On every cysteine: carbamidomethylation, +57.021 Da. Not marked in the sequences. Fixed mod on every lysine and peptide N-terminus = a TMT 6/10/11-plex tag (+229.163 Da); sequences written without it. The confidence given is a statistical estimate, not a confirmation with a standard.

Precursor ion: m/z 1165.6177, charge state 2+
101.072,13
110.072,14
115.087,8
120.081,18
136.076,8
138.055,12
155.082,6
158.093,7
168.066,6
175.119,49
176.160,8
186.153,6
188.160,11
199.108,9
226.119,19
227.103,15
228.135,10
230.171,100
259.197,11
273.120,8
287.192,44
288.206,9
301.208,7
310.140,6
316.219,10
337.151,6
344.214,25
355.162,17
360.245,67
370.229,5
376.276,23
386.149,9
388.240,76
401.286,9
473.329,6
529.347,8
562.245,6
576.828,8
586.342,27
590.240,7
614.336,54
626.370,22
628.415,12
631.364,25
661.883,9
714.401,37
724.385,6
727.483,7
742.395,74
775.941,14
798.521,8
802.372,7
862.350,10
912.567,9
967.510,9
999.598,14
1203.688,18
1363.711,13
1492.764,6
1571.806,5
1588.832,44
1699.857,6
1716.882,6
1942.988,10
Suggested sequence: GTPEQPQCGFSNAVVQILR
Match confidence: firm, 99%
Calculated monoisotopic mass: 2329.2052 Da; Precursor mass error: +6.7 ppm; Intensity explained: 77%; Bonds covered: 15 of 18; Order not shown by the fragments: P3-E4, P6-Q7, G9-F10
Fragment annotation:
- immonium Q, 101.072
- immonium F, 120.081
- y1-NH3, 158.093
- y1, 175.119
- int. TP, 199.108
- int. QP, 226.119
- int. PE, 227.103
- int. VQ, 228.135
- tag ion, 230.171
- a1, 259.197
- int. SNA, 273.120
- b1, 287.192
- y2, 288.206
- int. PEQ-H2O, 337.151
- int. PEQ, 355.162
- a2, 360.245
- b2-H2O, 370.229
- int. PQC, 386.149
- b2, 388.240
- y3, 401.286
- y4, 529.347
- a4, 586.342
- int. PQCGF, 590.240
- b4, 614.336
- y5, 628.415
- a5, 714.401
- b5-H2O, 724.385
- y6, 727.483
- b5, 742.395
- y7, 798.521
- y8, 912.567
- b7, 967.510
- y9, 999.598
- y11, 1203.688
- y12, 1363.711
- y14-NH3, 1571.806
- y14, 1588.832
- y15-NH3, 1699.857
- y15, 1716.882
- y17, 1942.988

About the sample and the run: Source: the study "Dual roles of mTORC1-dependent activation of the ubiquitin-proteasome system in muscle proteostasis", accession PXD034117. The sample was prepared from Mus musculus. Sample details: material: skeletal muscle. Digest: trypsin. Instrument: Q Exactive HF.